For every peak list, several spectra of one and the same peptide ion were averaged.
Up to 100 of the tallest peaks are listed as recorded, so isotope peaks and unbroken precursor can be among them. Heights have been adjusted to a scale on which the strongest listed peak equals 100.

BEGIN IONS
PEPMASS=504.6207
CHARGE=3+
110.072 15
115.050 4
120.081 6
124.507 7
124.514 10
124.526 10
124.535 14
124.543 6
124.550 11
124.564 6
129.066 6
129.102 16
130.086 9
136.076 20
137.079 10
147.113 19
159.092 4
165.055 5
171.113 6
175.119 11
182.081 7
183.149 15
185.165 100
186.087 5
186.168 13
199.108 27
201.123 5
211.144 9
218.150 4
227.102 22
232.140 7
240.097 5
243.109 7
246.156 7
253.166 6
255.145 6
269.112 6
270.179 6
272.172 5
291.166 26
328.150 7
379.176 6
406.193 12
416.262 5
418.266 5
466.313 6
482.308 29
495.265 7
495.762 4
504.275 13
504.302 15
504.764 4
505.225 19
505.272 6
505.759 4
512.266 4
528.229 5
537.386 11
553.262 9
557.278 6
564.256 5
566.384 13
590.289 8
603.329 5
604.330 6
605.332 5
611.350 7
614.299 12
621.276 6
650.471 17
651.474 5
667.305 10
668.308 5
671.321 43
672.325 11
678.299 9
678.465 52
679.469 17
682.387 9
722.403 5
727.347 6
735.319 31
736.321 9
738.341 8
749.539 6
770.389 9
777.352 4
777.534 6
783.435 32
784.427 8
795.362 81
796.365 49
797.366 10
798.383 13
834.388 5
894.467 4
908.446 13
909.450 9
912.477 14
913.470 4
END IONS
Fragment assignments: 175.119 = y1 +R, 232.140 = y2 +G, 379.176 = y3 +M[Oxidation], 564.256 = y5 +GQ, 621.276 = y6 +G, 678.299 = y7 +G, 735.319 = y8 +G, 834.388 = y9 +V, 466.313 = b4, 678.465 = b6 +VI, 777.534 = b7 +V, 557.278 = y6-CH4SO, 614.299 = y7-CH4SO, 671.321 = y8-CH4SO, 770.389 = y9-CH4SO, 253.166 = b2-NH3, 650.471 = a6, 749.539 = a7, 651.474 = a6 13C, 672.325 = y8-CH4SO 13C, 679.469 = b6 13C, 736.321 = y8 13C
Suggested sequence: LRPVVIVGGGGQM[Oxidation]GR
Confidence in the match: fairly confident
Theoretical neutral mass: 1510.8402 Da
Matched intensity: 23%
From protein: T-protein (tyrA, P07023)
Location: 98-112

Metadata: The sample originates from Escherichia coli. Peptides were fragmented with HCD.